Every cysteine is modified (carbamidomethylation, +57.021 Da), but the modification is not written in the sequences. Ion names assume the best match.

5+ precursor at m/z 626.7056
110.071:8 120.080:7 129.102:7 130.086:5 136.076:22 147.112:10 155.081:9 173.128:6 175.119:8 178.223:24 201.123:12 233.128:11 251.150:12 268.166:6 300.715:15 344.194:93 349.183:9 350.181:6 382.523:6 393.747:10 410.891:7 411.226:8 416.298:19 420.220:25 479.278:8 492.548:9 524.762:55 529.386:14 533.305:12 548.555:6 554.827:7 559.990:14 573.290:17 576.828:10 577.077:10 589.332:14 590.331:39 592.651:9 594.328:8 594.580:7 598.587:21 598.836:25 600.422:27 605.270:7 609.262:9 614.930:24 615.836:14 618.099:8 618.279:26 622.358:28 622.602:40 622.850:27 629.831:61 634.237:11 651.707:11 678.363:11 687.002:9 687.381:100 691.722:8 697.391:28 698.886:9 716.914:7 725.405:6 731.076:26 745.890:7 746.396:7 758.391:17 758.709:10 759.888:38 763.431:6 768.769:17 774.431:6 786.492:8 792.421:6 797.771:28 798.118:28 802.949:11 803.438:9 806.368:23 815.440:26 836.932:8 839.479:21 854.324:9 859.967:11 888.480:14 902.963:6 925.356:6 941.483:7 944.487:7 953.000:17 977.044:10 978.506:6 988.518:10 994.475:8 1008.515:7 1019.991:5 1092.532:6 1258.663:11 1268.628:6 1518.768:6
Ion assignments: 110.071 imm H | 120.080 imm F | 136.076 imm Y | 175.119 y1 | 251.150 b2 | 268.166 internal-PGL | 344.194 y7++ | 349.183 y3 | 350.181 b8+++ | 382.523 b9+++ | 420.220 y4 | 524.762 b8++ | 533.305 y5 | 573.290 b9++ | 590.331 y6 | 629.831 b10++ | 634.237 internal-PGMSM(ox)N | 678.363 b11++ | 687.381 y7 | 759.888 b12++ | 806.368 y16++ | 815.440 y9 | 836.932 b14++ | 978.506 y10 | 1092.532 y11 | 1258.663 b10 | 1518.768 b12
Match: IHKPHFCQPLPYPGMSM(ox)NYGAPGLASSR
Chance of being right: 55%
Competing matches: IHKPHFCQPLPYPGM(ox)SMNYGAPGLASSR (45%)

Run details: The sample was digested using trypsin. The measurements used Orbitrap Fusion Lumos as the mass spectrometer and HCD for fragmentation.